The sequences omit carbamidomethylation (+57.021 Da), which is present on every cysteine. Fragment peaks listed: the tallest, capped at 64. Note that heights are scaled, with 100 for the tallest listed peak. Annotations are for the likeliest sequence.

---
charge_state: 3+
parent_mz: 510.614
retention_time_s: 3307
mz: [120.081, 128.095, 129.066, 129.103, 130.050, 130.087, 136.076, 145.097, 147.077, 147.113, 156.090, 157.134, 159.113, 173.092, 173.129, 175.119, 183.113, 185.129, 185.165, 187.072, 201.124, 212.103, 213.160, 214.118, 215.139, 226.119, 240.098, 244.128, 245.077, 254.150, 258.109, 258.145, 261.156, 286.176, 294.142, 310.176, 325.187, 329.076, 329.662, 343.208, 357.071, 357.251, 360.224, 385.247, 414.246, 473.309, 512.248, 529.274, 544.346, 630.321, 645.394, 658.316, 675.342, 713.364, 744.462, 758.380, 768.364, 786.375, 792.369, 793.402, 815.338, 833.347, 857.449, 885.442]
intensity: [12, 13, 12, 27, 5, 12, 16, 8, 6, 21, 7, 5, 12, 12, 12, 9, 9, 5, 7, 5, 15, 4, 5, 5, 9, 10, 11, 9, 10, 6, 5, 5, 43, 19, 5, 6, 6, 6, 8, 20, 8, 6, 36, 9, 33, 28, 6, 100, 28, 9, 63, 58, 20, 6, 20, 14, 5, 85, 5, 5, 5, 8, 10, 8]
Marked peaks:
- b5, 529.274
- b7, 786.375
- y6, 645.394
- b6, 658.316
- y2, 261.156
- y3, 360.224
- b4, 414.246
- y4, 473.309
- y5, 544.346
- y1-H2O, 129.103
- y1, 147.113
- y7, 744.462
- b3, 343.208
- TAI internal, 286.176
- VT internal, 201.124
- a7, 758.380
- y1-NH3, 130.087
- VT-CO internal, 173.129
- TA internal, 173.092
- EQ-H2O internal, 240.098
- a8, 857.449
- DE internal, 245.077
- a6, 630.321
- VTAI internal, 385.247
- VT-H2O internal, 183.113
- y2-NH3, 244.128
- b8, 885.442
- TA-CO internal, 145.097
- b6^2, 329.662
- IV-CO internal, 185.165
- b5-NH3, 512.248
- AI-CO internal, 157.134
- AD internal, 187.072
- EQ internal, 258.109
- AI internal, 185.129
- IV internal, 213.160
- b7-H2O, 768.364
- SVA internal, 258.145
- VN internal, 214.118
Peptide call: RSVADEQVTAIVNK (0.99)
Chemical formula: C64H112N20O23 | Theoretical neutral mass: 1528.8209 Da | Matched intensity: 79% | Cleavages seen: 11 of 13 | Source protein: Junctophilin-1 (JPH1, Q9HDC5) | Residues: 499-512 | Neutral mass: 1528.820 Da

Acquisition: Origin (species): Homo sapiens. The sample: run type: fraction series; strain: HEK293; material: cells; dose: 250 µg peptide; fraction: 04. The digest was prepared with trypsin. Peptide fragmentation: HCD.